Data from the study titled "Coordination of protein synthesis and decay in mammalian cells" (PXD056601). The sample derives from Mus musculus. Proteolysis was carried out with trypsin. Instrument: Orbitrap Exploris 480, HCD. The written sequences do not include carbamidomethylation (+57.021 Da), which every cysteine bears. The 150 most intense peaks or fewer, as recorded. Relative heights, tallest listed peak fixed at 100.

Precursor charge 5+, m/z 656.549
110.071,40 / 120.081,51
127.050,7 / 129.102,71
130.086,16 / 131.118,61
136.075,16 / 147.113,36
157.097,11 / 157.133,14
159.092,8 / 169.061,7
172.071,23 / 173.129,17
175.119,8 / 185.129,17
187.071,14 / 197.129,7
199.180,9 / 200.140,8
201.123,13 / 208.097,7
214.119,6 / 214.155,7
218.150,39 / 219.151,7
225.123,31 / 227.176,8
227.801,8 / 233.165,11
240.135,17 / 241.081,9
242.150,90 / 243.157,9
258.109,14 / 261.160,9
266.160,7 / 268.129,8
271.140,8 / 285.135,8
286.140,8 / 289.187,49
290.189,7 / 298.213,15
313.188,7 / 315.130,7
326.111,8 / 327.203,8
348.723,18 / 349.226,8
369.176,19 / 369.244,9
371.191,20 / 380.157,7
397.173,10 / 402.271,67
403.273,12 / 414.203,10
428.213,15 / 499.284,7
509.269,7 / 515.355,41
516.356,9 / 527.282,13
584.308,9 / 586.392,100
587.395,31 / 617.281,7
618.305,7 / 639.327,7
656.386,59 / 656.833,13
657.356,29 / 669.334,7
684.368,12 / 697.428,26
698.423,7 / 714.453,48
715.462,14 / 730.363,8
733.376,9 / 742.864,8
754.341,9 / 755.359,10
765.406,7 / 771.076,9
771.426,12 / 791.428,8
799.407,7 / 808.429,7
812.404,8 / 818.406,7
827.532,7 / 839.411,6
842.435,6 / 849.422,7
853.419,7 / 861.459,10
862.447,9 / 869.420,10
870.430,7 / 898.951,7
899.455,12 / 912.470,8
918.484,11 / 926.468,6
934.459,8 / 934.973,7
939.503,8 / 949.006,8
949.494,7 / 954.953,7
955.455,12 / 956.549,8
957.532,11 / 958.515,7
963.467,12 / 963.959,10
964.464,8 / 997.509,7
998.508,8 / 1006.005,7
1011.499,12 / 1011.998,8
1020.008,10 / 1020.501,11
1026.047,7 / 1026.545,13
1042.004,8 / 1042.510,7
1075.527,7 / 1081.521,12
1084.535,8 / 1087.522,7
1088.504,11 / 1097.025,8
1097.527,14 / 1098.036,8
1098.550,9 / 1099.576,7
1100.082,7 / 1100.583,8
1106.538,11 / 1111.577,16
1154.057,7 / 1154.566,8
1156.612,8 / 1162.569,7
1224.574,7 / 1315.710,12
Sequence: IQEGVGNGNVLFHSFVHKTEEELQAILAAK, near certain
Explained intensity: 56%; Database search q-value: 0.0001; Protein: Suppressor of SWI4 1 homolog (Ppan, Q91YU8); Order not shown by the fragments: I1-Q2, N7-L11, H13-K18, T19-E22
Ion assignments: Imm-H at 110.07; Imm-F at 120.08; y1-H2O at 129.10; y1-NH3 at 130.09; y1 at 147.11; GV internal at 157.10; AI-CO internal at 157.13; EG-H2O internal at 169.06; GN internal at 172.07; AI internal at 185.13; EG internal at 187.07; IL-CO internal at 199.18; y2-H2O at 200.14; y2-NH3 at 201.12; NV internal at 214.12; a2 at 214.16; y2 at 218.15; y2 iso1 at 219.15; b2-NH3 at 225.12; IL internal at 227.18; LF-CO internal at 233.17; b2 at 242.15; QE internal at 258.11; LF internal at 261.16; HK internal at 266.16; EGV-H2O internal at 268.13; VGN internal at 271.14; FH internal at 285.14; EGV internal at 286.14; y3 at 289.19; y3 iso1 at 290.19; AIL internal at 298.21; LQA internal at 313.19; QEG internal at 315.13; NVL internal at 327.20; b3 at 371.19; y4 at 402.27; y4 iso1 at 403.27; b4 at 428.21; a5 at 499.28; b5-H2O at 509.27; y5 at 515.36; y5 iso1 at 516.36; b5 at 527.28; b6 at 584.31; y6 at 586.39; y6 iso1 at 587.40; y18^3 at 684.37; y7-NH3 at 697.43; y7 at 714.45; y7 iso1 at 715.46; y8 at 827.53; y17-NH3^2 at 949.01; b27^3 at 997.51; y18^2 at 1026.05; y18^2 iso1 at 1026.55; y19^2 at 1099.58; y19^2 iso1 at 1100.08; y19^2 iso2 at 1100.58; y12 at 1315.71